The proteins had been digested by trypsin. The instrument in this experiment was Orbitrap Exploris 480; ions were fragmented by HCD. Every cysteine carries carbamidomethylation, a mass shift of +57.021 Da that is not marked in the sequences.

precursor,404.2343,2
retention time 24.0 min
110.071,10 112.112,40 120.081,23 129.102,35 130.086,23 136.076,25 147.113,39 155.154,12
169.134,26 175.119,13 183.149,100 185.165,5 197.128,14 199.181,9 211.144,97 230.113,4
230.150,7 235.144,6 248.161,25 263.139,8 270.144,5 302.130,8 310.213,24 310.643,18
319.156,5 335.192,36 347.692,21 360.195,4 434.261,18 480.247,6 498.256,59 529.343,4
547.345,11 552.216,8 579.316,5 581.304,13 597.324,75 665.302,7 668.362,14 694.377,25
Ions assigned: a2 (183.149), b2 (211.144), y5 (597.324), y4 (498.256), a1 (112.112), y1 (147.113), y3 (335.192), y1-H2O (129.102), y2 (248.161), imm. Y (136.076), b3 (310.213), y1-NH3 (130.086), y6 (668.362), internal VY (263.139), y2-H2O (230.150), internal VY-CO (235.144), y4-H2O (480.247), y5-H2O (579.316)
Rank 1: (+26)-LAVYSTK (confidence 85%)
Modifications: an acetaldehyde adduct on the N-terminus
Theoretical neutral mass: 806.4538 Da
Mass error: +0.3 ppm
Matched intensity: 70%
Residues the ladder does not order: none